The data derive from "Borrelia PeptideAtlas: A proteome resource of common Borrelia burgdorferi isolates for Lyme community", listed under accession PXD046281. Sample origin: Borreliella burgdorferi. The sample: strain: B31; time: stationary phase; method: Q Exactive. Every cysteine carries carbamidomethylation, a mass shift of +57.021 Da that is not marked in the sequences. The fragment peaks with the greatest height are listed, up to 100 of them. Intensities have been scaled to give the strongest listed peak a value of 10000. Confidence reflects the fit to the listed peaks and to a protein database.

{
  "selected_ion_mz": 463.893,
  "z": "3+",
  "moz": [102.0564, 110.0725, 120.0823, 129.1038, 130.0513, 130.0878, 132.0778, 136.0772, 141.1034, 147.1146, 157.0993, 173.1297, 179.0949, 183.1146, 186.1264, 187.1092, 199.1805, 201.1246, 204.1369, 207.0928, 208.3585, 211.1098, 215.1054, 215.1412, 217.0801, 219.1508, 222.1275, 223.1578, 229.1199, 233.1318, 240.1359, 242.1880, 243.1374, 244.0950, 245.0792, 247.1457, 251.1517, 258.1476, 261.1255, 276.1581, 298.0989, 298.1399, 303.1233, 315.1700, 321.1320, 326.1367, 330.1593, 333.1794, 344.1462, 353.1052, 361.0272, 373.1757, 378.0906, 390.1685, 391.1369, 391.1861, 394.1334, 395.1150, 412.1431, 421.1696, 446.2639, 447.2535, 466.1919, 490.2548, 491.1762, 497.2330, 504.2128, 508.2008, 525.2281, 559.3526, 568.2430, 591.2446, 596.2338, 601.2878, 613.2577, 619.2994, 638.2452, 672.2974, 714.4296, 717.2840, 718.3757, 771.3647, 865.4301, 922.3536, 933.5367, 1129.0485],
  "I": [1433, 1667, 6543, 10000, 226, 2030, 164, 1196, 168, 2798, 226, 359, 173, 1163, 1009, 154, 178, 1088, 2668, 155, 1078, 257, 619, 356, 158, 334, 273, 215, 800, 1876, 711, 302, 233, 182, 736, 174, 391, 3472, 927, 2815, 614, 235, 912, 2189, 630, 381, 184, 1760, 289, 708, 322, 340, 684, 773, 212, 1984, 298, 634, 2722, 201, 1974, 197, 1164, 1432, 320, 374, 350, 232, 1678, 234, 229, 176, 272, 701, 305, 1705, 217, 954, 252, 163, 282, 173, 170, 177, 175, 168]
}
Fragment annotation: y1 147.1146, y2 276.1581, y3 391.1861, y4 490.2548, y5 619.2994, y7 865.4301, b3 412.1431, b4 525.2281, b5 672.2974, b6 771.3647, y1-H2O 129.1038, y1-NH3 130.0878, y2-H2O 258.1476, y3-H2O 373.1757, y5-H2O 601.2878, b3-H2O 394.1334, b3-NH3 395.1150, b4-NH3 508.2008, a4 497.2330, int VD-CO 187.1092, int VE-CO 201.1246, int VE-H2O 211.1098, int VD 215.1054, int DE-CO 217.0801, int FV-CO 219.1508, int HI-CO 223.1578, int VE 229.1199, int DE 245.0792, int FV 247.1457, int HI 251.1517, int CH 298.0989, int EVD-H2O 326.1367, int EVD 344.1462, imm(E) 102.0564, imm(H) 110.0725, imm(F) 120.0823
Plausible peptides:
  NCHIFVEVDEK, secure
Modifications: only the fixed ones | Elemental formula: C60H92N16O20S | Calculated mass: 1388.6395 Da | Share of listed intensity explained: 63% | Bonds covered: 8 of 10 | Observed mass: 1388.657 Da